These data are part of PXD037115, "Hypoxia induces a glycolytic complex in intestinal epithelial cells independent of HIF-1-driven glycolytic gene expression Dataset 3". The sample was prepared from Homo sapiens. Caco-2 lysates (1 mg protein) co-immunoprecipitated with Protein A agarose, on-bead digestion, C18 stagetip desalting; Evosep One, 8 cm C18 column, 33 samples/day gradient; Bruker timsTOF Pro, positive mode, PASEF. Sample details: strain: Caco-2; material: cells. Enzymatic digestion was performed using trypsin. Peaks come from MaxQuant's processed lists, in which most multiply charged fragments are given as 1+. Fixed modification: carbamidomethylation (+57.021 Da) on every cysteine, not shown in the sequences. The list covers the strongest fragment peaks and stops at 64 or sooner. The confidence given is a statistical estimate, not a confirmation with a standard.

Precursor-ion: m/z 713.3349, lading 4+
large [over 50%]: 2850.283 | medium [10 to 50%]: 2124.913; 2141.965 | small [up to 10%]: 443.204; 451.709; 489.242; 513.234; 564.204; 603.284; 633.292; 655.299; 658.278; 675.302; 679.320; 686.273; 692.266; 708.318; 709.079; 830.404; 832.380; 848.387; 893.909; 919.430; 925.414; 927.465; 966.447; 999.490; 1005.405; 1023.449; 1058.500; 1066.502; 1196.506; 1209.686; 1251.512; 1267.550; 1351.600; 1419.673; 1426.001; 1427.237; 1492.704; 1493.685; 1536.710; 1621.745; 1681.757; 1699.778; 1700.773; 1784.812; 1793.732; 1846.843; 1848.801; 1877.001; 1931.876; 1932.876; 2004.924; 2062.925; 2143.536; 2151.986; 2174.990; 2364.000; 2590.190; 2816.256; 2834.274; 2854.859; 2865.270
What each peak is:
mz,ion
443.204,y7-17^2+
451.709,b8-17^2+
633.292,b5
658.278,y5-17
675.302,y5
679.320,y11^2+
709.079,prec-17^4+
848.387,b7
919.430,b8
966.447,y15^2+
999.490,y8
1023.449,b17-17^2+
1066.502,b9
1493.685,b12
1621.745,y13
1784.812,y14
1931.876,y15
1932.876,y15 isotope
2062.925,b17
Sequence: FNKDQQSAFYEILNMPNLNEEQR with a sodium ion in place of a proton (+21.982 Da) (unlocalised) - tentative
Measured neutral mass: 2849.310 Da